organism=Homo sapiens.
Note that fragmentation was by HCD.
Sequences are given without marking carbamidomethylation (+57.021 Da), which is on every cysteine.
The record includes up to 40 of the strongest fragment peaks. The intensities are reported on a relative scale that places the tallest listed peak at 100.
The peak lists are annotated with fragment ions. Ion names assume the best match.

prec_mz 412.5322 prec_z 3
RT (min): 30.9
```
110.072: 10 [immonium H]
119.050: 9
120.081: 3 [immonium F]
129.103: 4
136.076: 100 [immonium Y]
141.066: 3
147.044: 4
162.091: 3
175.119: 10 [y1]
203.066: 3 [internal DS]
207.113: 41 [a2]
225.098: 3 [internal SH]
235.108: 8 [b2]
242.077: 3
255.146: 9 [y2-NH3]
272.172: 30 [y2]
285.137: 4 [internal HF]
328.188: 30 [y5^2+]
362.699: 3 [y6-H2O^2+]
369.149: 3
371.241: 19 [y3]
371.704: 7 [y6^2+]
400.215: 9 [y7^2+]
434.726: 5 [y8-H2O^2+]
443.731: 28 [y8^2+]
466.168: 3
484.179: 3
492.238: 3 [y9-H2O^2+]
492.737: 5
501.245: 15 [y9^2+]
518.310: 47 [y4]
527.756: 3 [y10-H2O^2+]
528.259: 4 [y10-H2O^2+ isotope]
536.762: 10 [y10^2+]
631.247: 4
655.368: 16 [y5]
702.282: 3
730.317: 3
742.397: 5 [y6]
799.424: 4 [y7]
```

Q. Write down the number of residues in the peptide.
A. 11 residues in total.

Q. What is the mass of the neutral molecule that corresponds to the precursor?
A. From (m/z − 1.00728) × 3 we get 1234.575 Da.

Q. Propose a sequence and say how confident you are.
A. {"YADSGSHFVPR": "99%"}

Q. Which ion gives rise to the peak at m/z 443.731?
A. At m/z 443.731 the ion is y8^2+, which denotes the last 8 residues (SGSHFVPR), charge 2+.

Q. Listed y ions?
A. y1, y2, y3, y4, y5, y6, y7, y8, y9 and y10.

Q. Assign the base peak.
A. It is immonium Y at m/z 136.076: the immonium ion of tyrosine.